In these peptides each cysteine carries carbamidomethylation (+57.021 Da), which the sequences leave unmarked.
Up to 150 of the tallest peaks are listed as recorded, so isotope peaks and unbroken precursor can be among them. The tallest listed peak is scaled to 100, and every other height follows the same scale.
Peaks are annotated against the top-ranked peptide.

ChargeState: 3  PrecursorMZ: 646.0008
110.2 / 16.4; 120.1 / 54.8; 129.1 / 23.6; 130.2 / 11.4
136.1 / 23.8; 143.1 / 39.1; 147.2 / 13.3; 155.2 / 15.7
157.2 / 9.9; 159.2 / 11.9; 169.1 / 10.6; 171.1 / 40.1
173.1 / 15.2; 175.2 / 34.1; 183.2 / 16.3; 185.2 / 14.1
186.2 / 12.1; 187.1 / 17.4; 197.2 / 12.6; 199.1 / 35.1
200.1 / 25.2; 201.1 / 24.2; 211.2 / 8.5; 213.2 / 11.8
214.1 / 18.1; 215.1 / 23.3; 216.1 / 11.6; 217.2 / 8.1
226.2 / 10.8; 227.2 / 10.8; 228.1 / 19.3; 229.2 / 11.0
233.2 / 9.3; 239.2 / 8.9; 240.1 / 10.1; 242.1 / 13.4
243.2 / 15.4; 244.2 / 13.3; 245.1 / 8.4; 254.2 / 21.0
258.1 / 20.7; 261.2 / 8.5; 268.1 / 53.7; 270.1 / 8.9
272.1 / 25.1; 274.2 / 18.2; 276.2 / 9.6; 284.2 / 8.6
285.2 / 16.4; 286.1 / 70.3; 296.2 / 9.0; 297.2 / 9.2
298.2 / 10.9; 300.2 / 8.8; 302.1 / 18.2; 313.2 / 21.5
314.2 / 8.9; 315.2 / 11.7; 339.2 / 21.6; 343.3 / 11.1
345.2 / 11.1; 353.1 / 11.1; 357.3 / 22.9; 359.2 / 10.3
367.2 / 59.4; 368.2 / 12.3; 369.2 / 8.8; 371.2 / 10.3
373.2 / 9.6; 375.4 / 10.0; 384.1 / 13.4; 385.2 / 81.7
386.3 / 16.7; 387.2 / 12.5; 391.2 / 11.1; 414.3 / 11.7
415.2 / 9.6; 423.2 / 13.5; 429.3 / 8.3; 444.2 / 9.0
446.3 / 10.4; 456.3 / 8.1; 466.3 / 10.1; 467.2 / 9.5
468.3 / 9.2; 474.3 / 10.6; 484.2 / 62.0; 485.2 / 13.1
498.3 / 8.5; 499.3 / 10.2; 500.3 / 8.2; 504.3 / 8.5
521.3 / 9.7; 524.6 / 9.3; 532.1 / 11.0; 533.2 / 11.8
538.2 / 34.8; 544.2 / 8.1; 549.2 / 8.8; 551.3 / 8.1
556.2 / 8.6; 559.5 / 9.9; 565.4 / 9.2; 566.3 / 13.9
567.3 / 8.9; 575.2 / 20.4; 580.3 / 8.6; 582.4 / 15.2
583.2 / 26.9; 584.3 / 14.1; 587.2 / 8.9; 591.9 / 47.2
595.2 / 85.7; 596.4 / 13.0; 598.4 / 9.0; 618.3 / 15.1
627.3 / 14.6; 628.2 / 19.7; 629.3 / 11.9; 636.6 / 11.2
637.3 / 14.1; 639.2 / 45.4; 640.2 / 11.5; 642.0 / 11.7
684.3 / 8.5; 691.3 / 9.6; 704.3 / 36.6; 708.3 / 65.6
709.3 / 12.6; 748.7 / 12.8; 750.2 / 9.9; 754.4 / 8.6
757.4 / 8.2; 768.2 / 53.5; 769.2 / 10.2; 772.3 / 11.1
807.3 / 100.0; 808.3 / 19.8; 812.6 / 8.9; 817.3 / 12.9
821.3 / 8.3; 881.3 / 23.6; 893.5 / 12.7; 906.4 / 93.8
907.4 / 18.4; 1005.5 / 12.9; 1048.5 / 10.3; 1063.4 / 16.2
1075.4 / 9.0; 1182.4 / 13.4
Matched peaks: 175.2 = y1 | 276.2 = y2 | 423.2 = y3 | 538.2 = y4 | 639.2 = y5 | 768.2 = y6 | 881.3 = y7 | 591.9 = y10(2+) | 627.3 = y11(2+) | 171.1 = b2 | 272.1 = b3 | 371.2 = b4 | 754.4 = b8 | 757.4 = b15(2+) | 258.1 = y2-H2O | 566.3 = b6-H2O | 143.1 = a2 | 120.1 = Imm-F | 640.2 = y5 13C | 769.2 = y6 13C
Putative peptide: GITVNVVAPGFIETDM(+15.99)TR [confident, 99%]
Elemental formula: C84H138N22O28S; Calculated monoisotopic mass: 1934.9772 Da; Mass error: +1.8 ppm; Share of listed intensity explained: 19%; Bond coverage: 12 of 17; Measured neutral mass: 1934.981 Da; Order taken from the database: G1-I2, N5-V7, P9-F11

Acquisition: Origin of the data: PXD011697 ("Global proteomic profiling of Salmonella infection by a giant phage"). This sample is of Salmonella phage SPN3US origin. Conditions of this sample: material: cells; medium: M9CA medium with glucose. The enzyme used for digestion was trypsin. Recorded on Orbitrap Fusion Lumos. Fragments were measured at unit resolution, so match them within 0.5 m/z.